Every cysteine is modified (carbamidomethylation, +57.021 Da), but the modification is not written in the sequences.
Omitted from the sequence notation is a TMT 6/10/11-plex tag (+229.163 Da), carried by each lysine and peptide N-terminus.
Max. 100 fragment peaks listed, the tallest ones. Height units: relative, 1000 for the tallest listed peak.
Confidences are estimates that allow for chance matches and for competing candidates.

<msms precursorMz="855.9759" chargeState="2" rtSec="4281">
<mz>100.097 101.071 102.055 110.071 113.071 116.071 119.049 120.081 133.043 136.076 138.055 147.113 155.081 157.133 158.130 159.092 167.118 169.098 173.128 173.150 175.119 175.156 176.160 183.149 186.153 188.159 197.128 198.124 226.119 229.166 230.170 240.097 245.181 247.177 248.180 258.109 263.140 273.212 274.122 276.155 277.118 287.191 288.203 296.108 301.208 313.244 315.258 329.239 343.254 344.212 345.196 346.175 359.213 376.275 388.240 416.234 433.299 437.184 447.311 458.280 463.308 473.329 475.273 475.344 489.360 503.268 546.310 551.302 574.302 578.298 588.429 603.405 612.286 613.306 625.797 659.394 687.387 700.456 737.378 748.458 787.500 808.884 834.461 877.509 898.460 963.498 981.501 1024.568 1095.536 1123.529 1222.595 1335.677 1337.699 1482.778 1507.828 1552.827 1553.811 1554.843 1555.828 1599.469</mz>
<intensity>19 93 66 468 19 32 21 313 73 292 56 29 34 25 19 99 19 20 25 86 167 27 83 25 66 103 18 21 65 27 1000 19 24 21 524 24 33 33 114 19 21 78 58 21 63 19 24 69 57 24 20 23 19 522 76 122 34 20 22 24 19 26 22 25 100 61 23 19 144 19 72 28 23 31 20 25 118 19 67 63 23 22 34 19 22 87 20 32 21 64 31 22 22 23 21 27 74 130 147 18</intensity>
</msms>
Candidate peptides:
1. GESALFECVIK: almost certain
Theoretical neutral mass: 1709.9428 Da | Error: -3.2 ppm | Bonds covered: 10 of 10 | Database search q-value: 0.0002 | Order taken from the database: none
Fragment assignments: 376.275 (y1) | 489.360 (y2) | 588.429 (y3) | 748.458 (y4) | 1024.568 (y6) | 287.191 (b1) | 416.234 (b2) | 503.268 (b3) | 574.302 (b4) | 687.387 (b5) | 834.461 (b6) | 963.498 (b7) | 1123.529 (b8) | 1222.595 (b9) | 1335.677 (b10) | 388.240 (a2) | 475.273 (a3) | 546.310 (a4) | 659.394 (a5) | 1095.536 (a8) | 102.055 (imm(E)) | 120.081 (imm(F)) | 133.043 (imm(C(cam))) | 230.170 (intact tag)

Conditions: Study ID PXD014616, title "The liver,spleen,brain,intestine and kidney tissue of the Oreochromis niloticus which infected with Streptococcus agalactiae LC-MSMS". The sample analysed here came from Oreochromis niloticus niloticus. Sample conditions: fraction: 10. Digested with trypsin. Recorded with HCD fragmentation (instrument: Q Exactive).